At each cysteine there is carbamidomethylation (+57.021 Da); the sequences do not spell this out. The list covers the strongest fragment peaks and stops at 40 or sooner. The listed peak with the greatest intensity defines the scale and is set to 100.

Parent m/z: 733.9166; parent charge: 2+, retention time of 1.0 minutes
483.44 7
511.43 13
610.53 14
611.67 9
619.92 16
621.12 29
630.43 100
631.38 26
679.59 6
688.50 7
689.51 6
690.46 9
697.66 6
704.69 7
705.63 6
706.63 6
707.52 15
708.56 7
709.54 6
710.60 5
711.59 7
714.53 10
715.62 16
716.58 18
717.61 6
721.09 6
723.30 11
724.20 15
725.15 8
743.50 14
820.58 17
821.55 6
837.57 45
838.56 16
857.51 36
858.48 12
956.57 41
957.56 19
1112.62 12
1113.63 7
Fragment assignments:
630.43  y5
743.50  y6 +I
857.51  y7 +N
956.57  y8 +V
1112.62  y10 +GV
621.12  y11++ +Q
511.43  b5
610.53  b6 +V
837.57  b8 +NI
707.52  b7-NH3
820.58  b8-NH3
483.44  a5
631.38  y5 iso1
708.56  b7-NH3 iso1
821.55  b8-NH3 iso1
838.56  b8 iso1
858.48  y7 iso1
957.56  y8 iso1
1113.63  y10 iso1
Possible sequences: {"LLQGVVNIPTQER": "50%", "LIQGVVNIPTQER": "50%"}
Leucine and isoleucine cannot be told apart here.
Precursor neutral mass: 1465.819 Da

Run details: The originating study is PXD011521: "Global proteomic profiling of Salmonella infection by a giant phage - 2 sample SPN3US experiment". For digestion, trypsin was used. The mass spectrometer used for acquisition was LTQ Orbitrap Velos. Fragment masses are of low resolution, good to about 0.5 m/z.